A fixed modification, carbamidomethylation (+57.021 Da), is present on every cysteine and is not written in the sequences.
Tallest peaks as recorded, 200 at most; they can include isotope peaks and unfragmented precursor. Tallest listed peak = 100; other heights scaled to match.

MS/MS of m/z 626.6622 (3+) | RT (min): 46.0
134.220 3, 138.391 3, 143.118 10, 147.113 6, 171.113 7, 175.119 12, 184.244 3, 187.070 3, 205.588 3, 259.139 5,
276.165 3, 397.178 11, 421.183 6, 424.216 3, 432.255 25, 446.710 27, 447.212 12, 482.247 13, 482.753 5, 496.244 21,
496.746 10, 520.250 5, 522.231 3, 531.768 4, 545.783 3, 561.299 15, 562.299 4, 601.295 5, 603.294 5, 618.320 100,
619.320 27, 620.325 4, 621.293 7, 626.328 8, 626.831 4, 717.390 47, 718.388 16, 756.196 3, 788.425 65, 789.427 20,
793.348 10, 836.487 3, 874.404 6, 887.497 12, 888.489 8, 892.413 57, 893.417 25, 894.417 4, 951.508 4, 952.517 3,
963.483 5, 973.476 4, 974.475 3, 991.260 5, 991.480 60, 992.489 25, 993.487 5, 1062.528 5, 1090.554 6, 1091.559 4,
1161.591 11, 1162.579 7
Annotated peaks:
ion	m/z
y1	175.119
y2	276.165
y4	432.255
y5	561.299
y6	618.320
y7	717.390
y8	788.425
y9	887.497
b5	520.250
b6	621.293
b9	892.413
b9^2+	446.710
b10	991.480
b10^2+	496.244
b11	1090.554
b11^2+	545.783
b12	1161.591
y2-NH3	259.139
y6-NH3	601.295
b6-H2O	603.294
b9-H2O	874.404
b10-H2O	973.476
a10	963.483
internal-VA-CO	143.118
internal-VA	171.113
internal-GE	187.070
internal-PGHE	421.183
internal-PGHET	522.231
b9^2+ M+1	447.212
b10^2+ M+1	496.746
y5 M+1	562.299
y6 M+1	619.320
y6 M+2	620.325
y7 M+1	718.388
y8 M+1	789.427
b9 M+1	893.417
b9 M+2	894.417
b10-H2O M+1	974.475
b10 M+1	992.489
b10 M+2	993.487
b11 M+1	1091.559
Proposed peptide: VPGHETVGDVVAVGEGVTR
Certainty: 99%
Competing matches: none
Elemental formula: C80H132N24O28
Mass error: +0.3 ppm
Matched intensity: 86%
Backbone bonds with an ion: 11 of 18
Organism: Aspergillus brasiliensis

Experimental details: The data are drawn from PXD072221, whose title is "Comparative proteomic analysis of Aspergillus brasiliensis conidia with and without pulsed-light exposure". The material is from Aspergillus brasiliensis CBS 101740. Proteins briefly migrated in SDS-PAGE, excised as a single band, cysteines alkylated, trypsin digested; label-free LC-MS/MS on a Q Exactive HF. Experimental condition: strain: CBS 101740; material: conidia; treatment: pulsed light; dose: 1.24 J/cm2. Protease for the digest: trypsin. The spectra were recorded on Q Exactive HF.